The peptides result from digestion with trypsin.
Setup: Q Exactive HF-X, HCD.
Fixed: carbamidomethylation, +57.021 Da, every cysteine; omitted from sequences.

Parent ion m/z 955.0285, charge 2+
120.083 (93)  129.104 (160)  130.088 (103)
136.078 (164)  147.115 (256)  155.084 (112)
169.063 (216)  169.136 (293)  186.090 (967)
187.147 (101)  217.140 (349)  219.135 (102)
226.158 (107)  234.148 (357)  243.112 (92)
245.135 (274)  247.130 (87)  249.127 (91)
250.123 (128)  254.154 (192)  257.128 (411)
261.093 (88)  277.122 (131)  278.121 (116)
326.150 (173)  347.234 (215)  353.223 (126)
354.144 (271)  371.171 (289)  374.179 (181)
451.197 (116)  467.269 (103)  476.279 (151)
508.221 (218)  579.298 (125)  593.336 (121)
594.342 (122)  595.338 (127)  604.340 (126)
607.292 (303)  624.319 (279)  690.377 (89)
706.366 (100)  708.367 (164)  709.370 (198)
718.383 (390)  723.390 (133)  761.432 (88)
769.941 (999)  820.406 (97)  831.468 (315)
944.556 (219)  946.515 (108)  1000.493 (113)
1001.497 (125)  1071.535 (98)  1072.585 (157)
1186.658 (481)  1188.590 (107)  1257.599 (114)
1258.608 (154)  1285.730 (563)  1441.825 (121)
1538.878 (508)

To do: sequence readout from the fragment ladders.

Neutral mass 1908.042 Da (precursor m/z 955.0285, 2+).

For the y series, read from the C-terminus and start from water plus a proton (19.018):
y1 147.115: +128.097 = K
y2 234.148: +87.033 = S
y3 347.234: +113.086 = L/I
y4 476.279: +129.045 = E
y5 604.340: +128.061 = Q
y6 718.383: +114.043 = N
y7 831.468: +113.085 = L/I
y8 944.556: +113.088 = L/I
y10 1186.658: +242.102 = a gap that may be N + Q (this step gives no order)
y11 1285.730: +99.072 = V
y 1441.825: +156.095 = a gap that may be R, or G + V (this step gives no order)
y 1538.878: +97.053 = P
Subtract the last y ion from the whole peptide (MH+): 370.17 = a stretch of undetermined residues

Series: b; read from: N-terminus; start: a proton (1.007):
b2 186.090: +185.083 = a gap that may be A + N, or G + Q (this step gives no order)
b3 257.128: +71.038 = A
b4 371.171: +114.043 = N
b 624.319: +253.148 = a gap that may be P + R (this step gives no order)
b 723.390: +99.071 = V

Result: [185.083]ANP[156.095]V[242.102]LLNQELSK, incomplete where a mass is shown. Read L as L or I.

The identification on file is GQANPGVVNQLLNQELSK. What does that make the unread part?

185.083 = GQ (calculated 185.080)
156.095 = GV (calculated 156.090)
242.102 = NQ (calculated 242.102)
Total: 1908.006 Da calculated, 1908.042 Da from the precursor.

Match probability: 0.99
Peak labels:
| m/z | ion |
|---|---|
| 147.12 | y1 |
| 234.15 | y2 |
| 347.23 | y3 |
| 476.28 | y4 |
| 604.34 | y5 |
| 718.38 | y6 |
| 831.47 | y7 |
| 944.56 | y8 |
| 1186.66 | y10 |
| 1285.73 | y11 |
| 1441.83 | y13 |
| 1538.88 | y14 |
| 769.94 | y14++ |
| 186.09 | b2 |
| 257.13 | b3 |
| 371.17 | b4 |
| 624.32 | b7 |
| 723.39 | b8 |
| 129.10 | y1-H2O |
| 130.09 | y1-NH3 |
| 761.43 | y14-NH3++ |
| 169.06 | b2-NH3 |
| 354.14 | b4-NH3 |
| 451.20 | b5-NH3 |
| 508.22 | b6-NH3 |
| 607.29 | b7-NH3 |
| 706.37 | b8-NH3 |
| 820.41 | b9-NH3 |
| 946.52 | p-NH3++ |
| 155.08 | internal PG |
| 243.11 | internal NQ |
| 254.15 | internal PGV |
| 353.22 | internal PGVV |
| 467.27 | internal PGVVN |